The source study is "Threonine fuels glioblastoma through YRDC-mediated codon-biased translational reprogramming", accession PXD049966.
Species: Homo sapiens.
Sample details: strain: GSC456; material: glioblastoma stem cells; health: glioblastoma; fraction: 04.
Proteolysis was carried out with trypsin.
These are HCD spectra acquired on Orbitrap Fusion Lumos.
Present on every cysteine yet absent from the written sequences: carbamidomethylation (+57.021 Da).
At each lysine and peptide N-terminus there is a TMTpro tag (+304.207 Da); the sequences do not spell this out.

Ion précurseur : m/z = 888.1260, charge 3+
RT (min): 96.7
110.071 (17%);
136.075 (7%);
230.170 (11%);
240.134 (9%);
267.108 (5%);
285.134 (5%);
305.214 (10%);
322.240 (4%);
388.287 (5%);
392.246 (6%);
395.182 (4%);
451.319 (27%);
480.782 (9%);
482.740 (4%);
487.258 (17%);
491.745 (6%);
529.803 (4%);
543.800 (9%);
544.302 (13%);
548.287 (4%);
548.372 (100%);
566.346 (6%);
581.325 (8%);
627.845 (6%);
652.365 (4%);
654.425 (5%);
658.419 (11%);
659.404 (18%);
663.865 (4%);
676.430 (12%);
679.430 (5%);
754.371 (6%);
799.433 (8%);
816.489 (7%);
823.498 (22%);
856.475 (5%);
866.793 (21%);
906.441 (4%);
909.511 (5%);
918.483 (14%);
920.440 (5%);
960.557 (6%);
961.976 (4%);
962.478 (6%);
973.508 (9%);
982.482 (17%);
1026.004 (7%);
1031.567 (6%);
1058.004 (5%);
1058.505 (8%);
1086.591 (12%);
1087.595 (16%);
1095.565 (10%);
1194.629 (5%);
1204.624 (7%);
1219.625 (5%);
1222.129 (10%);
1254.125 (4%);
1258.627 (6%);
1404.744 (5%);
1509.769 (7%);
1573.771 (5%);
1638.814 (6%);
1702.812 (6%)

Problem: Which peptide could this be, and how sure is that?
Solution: SM[+15.9949]GGTLDLYSIDEHFQPK 0.99

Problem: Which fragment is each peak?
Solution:
548.372  y2
451.319  y1
823.498  y4
866.793  parent-CH4SO 3+
659.404  y3-NH3
982.482  b7
110.071  imm H
918.483  b7-CH4SO
676.430  y3
658.419  y3-H2O
1095.565  b8
305.214  tag ion
480.782  y5 2+
1058.505  b16 2+ isotope
136.075  imm Y
1509.769  b12-CH4SO
1204.624  y7
1258.627  b9
960.557  y5
754.371  b5
392.246  b1
1702.812  b13
1031.567  b8-CH4SO
1638.814  b13-CH4SO
1194.629  b9-CH4SO
920.440  b14 2+
1058.004  b16 2+
267.108  int. EH
1573.771  b12
285.134  int. HF
1404.744  y9

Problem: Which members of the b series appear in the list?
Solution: b1, b5, b7, b8, b9, b12, b13, b14 and b16.

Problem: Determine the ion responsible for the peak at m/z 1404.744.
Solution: Peak m/z 1404.744 -> y9: the last 9 residues (SIDEHFQPK), charge 1+.